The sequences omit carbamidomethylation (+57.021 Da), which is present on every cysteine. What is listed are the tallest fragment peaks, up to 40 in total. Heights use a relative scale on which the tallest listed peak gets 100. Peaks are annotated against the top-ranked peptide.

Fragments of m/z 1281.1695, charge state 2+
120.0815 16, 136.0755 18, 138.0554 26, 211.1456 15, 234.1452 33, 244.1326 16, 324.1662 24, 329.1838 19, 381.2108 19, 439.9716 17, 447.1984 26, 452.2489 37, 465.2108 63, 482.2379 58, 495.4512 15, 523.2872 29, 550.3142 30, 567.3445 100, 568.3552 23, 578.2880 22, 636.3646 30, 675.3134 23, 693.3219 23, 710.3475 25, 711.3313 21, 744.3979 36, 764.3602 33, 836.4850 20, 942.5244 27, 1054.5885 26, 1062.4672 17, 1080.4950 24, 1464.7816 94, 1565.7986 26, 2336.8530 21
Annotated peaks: 1464.7816 is y14; 482.2379 is b5; 452.2489 is y4; 234.1452 is y2; 636.3646 is y6; 523.2872 is y5; 1054.5885 is y10; 710.3475 is b7; 1080.4950 is b11-NH3; 324.1662 is b3; 836.4850 is y8; 381.2108 is y3; 120.0815 is Imm-F
Proposed peptides:
1. GIH[+15.9949]SAIDASQTPDVVFASILAAFSK, probability 40%
Observed mass: 2560.324 Da

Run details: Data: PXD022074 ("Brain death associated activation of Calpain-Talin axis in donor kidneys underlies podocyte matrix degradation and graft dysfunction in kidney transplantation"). Source species: Homo sapiens. Sample details: run type: fraction series; material: kidney cortex biopsy, pooled; fraction: gel slice 18. Enzyme used for proteolysis: trypsin. These spectra were measured on Q Exactive HF.